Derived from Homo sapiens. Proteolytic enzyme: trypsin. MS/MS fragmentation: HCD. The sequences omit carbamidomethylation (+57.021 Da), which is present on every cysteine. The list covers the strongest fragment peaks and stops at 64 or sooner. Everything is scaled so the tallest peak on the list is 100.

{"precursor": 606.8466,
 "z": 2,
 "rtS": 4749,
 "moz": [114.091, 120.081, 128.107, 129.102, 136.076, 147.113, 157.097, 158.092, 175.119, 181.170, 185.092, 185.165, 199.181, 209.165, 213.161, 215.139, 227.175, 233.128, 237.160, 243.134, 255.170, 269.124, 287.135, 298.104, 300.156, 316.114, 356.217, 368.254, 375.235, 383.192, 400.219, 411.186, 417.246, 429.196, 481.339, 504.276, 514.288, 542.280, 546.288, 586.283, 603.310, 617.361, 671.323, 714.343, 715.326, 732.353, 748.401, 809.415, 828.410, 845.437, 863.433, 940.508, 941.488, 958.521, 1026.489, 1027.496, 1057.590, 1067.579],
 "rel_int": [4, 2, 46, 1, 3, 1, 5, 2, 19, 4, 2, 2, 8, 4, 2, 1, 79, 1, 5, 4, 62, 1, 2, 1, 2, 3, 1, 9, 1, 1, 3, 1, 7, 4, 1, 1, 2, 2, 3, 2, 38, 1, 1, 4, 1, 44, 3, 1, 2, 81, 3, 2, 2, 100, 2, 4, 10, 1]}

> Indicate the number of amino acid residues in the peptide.
Its length is 10 residues.

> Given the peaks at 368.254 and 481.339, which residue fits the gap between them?
Subtraction gives 113.085, which matches the residue mass of leucine or isoleucine (L/I) (113.084).

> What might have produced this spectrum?
(ac)-LVILEGELER
Confidence: 0.99
Also possible: none

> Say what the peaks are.
175.12: y1; 417.25: y3; 546.29: y4; 603.31: y5; 732.35: y6; 845.44: y7; 958.52: y8; 1057.59: y9; 255.17: b2; 368.25: b3; 481.34: b4; 158.09: y1-NH3; 287.14: y2-NH3; 400.22: y3-NH3; 586.28: y5-NH3; 714.34: y6-H2O; 715.33: y6-NH3; 828.41: y7-NH3; 940.51: y8-H2O; 941.49: y8-NH3; 237.16: b2-H2O; 128.11: a1; 227.18: a2; 185.17: VI-CO internal; 213.16: VI internal; 215.14: LE-CO internal; 243.13: LE internal; 298.10: EGE-H2O internal; 300.16: LEG internal; 316.11: EGE internal; 356.22: ILE internal; 429.20: LEGE internal

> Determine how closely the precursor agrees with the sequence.
Error in ppm: +2.1 (calculated m/z 606.8454).

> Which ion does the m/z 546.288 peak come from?
Peak m/z 546.288 -> y4: the last 4 residues (ELER), charge 1+.